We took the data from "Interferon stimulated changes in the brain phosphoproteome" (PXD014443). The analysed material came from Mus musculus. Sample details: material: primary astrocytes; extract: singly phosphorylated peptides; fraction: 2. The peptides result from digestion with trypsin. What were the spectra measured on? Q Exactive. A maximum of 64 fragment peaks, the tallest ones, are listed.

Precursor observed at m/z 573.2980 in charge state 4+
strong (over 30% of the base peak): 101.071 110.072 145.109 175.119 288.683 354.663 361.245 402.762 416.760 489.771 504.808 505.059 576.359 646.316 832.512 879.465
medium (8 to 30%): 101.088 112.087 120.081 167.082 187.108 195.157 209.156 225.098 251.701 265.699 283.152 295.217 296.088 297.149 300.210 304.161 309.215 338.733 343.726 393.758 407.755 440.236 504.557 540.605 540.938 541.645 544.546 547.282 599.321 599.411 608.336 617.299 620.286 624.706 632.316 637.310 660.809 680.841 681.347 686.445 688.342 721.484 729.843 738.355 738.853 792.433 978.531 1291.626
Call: (itraq4)-K(itraq4)LSSQPST(ph)DVSTDK(itraq4)ER 0.55 or (itraq4)-K(itraq4)LSSQPS(ph)TDVSTDK(itraq4)ER 0.45
The doubt is over which residue is modified.
Source protein: Biorientation of chromosomes in cell division protein 1-like 1 (Bod1l, E9Q6J5)
Location: 234-249
Protein's organism: Mus musculus
Fragment matches (best match): 101.071 (immonium Q), 112.087 (immonium R-NH3), 145.109 (whole tag), 175.119 (y(1)), 209.156 (b(1) 2+), 265.699 (b(2) 2+), 288.683 (y(3) 2+), 300.210 (b(3)-H2O 2+), 304.161 (y(2)), 309.215 (b(3) 2+), 343.726 (b(4)-H2O 2+), 407.755 (b(5)-H2O 2+), 416.760 (b(5) 2+), 440.236 (y(6) 2+), 489.771 (y(7) 2+), 547.282 (y(8) 2+), 576.359 (y(3)), 599.411 (b(3)-H2O), 632.316 (y(10)-H3PO4 2+), 680.841 (y(11)-H3PO4 2+), 681.347 (y(11)-H3PO4 2+ iso1), 686.445 (b(4)-H2O), 792.433 (y(5)), 832.512 (b(5)), 879.465 (y(6)), 978.531 (y(7))